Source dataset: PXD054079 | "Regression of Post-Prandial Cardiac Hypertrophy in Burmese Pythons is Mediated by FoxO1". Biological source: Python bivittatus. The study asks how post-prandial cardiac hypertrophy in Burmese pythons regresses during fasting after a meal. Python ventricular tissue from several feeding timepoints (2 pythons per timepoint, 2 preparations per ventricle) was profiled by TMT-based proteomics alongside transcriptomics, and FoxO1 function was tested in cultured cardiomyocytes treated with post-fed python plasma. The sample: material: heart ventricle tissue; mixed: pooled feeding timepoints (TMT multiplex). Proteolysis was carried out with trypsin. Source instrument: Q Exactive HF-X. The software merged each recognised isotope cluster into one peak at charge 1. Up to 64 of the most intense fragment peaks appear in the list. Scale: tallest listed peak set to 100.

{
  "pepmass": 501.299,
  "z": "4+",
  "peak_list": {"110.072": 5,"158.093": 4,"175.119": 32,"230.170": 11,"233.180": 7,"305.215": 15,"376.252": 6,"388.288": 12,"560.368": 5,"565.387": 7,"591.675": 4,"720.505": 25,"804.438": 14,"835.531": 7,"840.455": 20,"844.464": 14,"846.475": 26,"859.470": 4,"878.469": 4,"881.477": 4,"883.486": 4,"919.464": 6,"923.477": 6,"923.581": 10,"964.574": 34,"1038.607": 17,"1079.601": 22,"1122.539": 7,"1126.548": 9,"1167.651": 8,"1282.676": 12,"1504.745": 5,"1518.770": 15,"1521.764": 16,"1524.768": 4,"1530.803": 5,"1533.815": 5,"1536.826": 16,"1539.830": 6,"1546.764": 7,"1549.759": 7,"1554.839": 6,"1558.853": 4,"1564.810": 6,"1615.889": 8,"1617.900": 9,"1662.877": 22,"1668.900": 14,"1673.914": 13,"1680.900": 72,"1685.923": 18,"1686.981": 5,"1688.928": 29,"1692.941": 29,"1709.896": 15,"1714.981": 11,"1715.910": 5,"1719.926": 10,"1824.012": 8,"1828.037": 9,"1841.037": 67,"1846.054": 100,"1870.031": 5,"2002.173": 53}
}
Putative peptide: (tmtpro)-AK(tmtpro)DDEDK(tmtpro)IR (confident, 99%)
Chemical formula: C68[13C]21H151N17[15N]6O27
Bond coverage: 7 of 8
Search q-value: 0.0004
Source protein: peptidylprolyl isomerase (AIP, A0A9F2R5C3)
Location: 315-323
Species: Python bivittatus
Order not fixed by the main ion series: K2-D3
Peak annotations: y1-NH3 at 158.09 | y1 at 175.12 | whole tag at 305.22 | b1 at 376.25 | y3 at 720.51 | y4 at 835.53 | b3 at 923.58 | y5 at 964.57 | b4 at 1038.61 | y6 at 1079.60 | b5 at 1167.65 | b6 at 1282.68 | a7 at 1686.98 | b7 at 1714.98 | p at 2002.17